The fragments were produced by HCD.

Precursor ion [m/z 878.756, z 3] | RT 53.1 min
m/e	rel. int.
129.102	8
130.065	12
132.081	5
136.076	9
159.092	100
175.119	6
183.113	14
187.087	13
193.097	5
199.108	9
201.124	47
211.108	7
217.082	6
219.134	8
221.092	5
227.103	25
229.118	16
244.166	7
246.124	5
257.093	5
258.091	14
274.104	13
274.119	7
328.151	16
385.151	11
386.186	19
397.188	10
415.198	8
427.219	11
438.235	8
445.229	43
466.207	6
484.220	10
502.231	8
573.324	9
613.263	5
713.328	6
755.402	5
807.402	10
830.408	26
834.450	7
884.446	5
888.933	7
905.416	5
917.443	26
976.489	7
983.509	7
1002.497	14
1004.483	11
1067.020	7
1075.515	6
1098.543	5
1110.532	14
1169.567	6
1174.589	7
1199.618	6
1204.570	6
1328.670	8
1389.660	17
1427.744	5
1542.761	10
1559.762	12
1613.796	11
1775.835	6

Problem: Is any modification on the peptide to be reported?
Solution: The answer is yes: carbamidomethylation on C18.

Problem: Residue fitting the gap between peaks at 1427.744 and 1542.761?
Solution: The gap equals 115.017 and corresponds to aspartate (D), which has a residue mass of 115.027.

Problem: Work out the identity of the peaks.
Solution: 159.092 -> imm W, 201.124 -> a2, 445.229 -> y4, 917.443 -> y16++, 830.408 -> y7, 227.103 -> int PE, 386.186 -> int PC(cam)K, 229.118 -> b2, 328.151 -> int PET, 258.091 -> int PC(cam), 1002.497 -> y18++, 1110.532 -> y20++, 274.104 -> int SEG, 1613.796 -> y14, 427.219 -> y4-H2O, 397.188 -> b3-H2O, 1542.761 -> y13, 807.402 -> y14++, 484.220 -> b4-H2O, 573.324 -> y5, 136.076 -> imm Y, 199.108 -> int PE-CO, 502.231 -> b4, 219.134 -> y2, 415.198 -> b3, 1328.670 -> y11, 274.119 -> int WS, 1067.020 -> y19++, 211.108 -> b2-H2O, 888.933 -> y15++, 1199.618 -> y10, 217.082 -> int SE, 713.328 -> int PC(cam)KPET, 1427.744 -> y12, 221.092 -> int GY, 193.097 -> int GY-CO, 613.263 -> b5-H2O, 246.124 -> int WS-CO

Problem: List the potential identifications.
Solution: {"EVWSEGLGYADVENRVPC(cam)KPETV": "99%"}